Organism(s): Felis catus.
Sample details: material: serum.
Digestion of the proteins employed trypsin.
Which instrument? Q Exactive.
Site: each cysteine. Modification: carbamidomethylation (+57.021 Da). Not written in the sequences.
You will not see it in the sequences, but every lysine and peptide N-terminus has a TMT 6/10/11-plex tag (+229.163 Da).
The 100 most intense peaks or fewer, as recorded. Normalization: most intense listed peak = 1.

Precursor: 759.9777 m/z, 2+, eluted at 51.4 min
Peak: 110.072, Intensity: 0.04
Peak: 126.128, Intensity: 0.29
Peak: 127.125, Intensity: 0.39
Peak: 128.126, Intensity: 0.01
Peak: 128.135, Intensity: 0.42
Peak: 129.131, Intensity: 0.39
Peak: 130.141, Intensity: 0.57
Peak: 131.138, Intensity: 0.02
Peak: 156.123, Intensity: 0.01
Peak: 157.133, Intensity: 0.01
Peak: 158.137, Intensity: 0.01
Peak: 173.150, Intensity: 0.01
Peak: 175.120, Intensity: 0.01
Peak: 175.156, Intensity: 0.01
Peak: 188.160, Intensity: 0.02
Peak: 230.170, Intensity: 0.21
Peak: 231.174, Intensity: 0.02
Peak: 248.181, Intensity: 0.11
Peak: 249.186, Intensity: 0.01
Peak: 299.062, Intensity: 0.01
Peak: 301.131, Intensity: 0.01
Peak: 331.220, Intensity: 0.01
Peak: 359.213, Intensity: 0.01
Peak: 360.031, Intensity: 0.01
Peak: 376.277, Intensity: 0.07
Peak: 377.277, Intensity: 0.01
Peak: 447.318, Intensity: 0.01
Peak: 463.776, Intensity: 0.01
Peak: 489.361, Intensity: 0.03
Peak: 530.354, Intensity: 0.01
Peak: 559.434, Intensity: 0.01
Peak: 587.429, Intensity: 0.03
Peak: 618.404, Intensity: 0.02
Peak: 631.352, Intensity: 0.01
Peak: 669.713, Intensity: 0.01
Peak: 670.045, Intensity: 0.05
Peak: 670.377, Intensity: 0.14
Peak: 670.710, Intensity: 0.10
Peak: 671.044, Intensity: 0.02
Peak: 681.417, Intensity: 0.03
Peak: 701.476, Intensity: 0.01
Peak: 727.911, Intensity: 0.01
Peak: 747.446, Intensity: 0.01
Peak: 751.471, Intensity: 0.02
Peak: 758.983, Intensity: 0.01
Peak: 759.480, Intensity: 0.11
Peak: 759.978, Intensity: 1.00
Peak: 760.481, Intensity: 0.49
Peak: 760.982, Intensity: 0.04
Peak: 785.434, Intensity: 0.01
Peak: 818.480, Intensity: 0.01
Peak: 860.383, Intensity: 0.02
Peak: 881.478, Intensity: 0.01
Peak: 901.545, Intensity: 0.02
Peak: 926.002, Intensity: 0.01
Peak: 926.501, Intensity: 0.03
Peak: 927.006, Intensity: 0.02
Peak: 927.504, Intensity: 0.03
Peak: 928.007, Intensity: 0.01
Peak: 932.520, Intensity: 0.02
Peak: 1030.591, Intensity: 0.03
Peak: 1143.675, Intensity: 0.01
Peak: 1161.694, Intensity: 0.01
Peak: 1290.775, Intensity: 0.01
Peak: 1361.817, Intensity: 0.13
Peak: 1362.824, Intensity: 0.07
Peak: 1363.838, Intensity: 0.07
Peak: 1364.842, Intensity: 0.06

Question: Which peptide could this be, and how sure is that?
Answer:
1. KNAEELK: confident, 99%

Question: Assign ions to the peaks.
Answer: tag reporter = 126.128; tag reporter = 127.125; tag reporter = 128.126; tag reporter = 128.135; tag reporter = 129.131; tag reporter = 130.141; tag reporter = 131.138; whole tag = 230.170; whole tag 13C = 231.174; y1 = 376.277; y1 13C = 377.277; y2 = 489.361; a1 = 559.434; b1 = 587.429; y3 = 618.404; b2 = 701.476; y4 = 747.446; parent-NH3^2+ = 751.471; parent^2+ = 759.978; parent^2+ 13C = 760.481; parent^2+ 13C2 = 760.982; y5 = 818.480; b4 = 901.545; y6 = 932.520; b5 = 1030.591; b6 = 1143.675

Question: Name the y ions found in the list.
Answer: y1, y2, y3, y4, y5 and y6.

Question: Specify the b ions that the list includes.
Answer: b1, b2, b4, b5 and b6.